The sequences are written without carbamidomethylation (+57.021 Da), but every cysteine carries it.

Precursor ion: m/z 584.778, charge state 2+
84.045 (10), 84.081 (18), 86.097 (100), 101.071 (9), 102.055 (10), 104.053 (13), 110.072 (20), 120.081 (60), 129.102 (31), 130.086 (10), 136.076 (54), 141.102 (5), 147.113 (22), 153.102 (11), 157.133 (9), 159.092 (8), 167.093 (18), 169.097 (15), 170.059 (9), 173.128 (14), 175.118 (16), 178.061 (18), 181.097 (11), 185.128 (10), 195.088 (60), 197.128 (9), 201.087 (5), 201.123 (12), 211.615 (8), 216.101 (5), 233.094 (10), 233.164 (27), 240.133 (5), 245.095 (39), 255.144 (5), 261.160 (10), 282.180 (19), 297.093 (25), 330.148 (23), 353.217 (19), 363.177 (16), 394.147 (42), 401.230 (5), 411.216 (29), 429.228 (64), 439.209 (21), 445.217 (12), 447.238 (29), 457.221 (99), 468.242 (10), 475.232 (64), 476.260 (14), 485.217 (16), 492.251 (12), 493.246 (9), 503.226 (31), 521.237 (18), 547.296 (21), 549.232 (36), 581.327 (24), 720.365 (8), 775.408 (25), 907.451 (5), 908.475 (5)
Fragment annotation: 86.097 -> imm(L/I) | 104.053 -> imm(M) | 110.072 -> imm(H) | 167.093 -> a2 | 195.088 -> b2 | 233.094 -> y2-CH4SO | 282.180 -> internal PAL | 297.093 -> y2 | 330.148 -> y3-CH4SO | 353.217 -> internal PALA | 363.177 -> b4 | 394.147 -> y3 | 476.260 -> b5 | 547.296 -> b6 | 581.327 -> internal PALALD | 775.408 -> b8
Likeliest peptide: GHPALALDPM(ox)M
Reliability: moderate, 70%
Alternatives: GHPALALDPMM(ox) [very low, 30%]
The fragments leave the site open.
Observed mass: 1167.541 Da

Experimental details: Conditions of this sample: organism: human gut metagenome; material: feces. The proteins underwent trypsin digestion. Instrument used: Q Exactive HF.